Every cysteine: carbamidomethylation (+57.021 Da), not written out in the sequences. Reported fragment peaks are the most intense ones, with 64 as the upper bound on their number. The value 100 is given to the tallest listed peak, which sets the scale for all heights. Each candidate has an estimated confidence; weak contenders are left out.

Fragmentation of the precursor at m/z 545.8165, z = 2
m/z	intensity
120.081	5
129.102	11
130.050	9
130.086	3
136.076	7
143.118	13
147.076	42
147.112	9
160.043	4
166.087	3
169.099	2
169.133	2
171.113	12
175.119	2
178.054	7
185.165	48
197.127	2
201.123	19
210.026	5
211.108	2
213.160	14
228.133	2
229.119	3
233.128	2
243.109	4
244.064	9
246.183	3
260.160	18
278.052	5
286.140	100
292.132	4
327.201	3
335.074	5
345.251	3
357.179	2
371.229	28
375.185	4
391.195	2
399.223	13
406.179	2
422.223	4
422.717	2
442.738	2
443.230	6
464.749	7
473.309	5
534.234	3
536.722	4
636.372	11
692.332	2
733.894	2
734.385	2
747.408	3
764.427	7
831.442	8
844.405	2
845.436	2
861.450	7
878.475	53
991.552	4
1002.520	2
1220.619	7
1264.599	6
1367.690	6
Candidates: {"VINQYQVVK": 0.99}
Mods: none
Calculated mass: 1089.6182 Da
Precursor error: +0.2 ppm
Backbone bonds with an ion: 8 of 8
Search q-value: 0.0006
Species: Homo sapiens
Observed mass: 1089.618 Da
Marked peaks: y7 878.475 | a2 185.165 | b2 213.160 | y5 636.372 | y1-H2O 129.102 | y1 147.112 | immonium Y 136.076 | y7-NH3 861.450 | y6 764.427 | y4 473.309 | y8 991.552 | y1-NH3 130.086 | y3 345.251 | y2 246.183 | int NQYQ 534.234 | y6-NH3 747.408 | b3 327.201 | b7 845.436 | int YQV 391.195

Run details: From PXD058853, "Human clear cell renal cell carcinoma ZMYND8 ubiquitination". Sample source (organism): Homo sapiens. Conditions of this sample: strain: HEK293T; material: cell lysate immunoprecipitate; genotype: overexpression of tagged ZMYND8, ubiquitin and SPOP. The peptides come from proteins digested with trypsin. The instrument in this experiment was LTQ Orbitrap Elite. Fragments with a clear isotope pattern were recalculated as singly charged ions.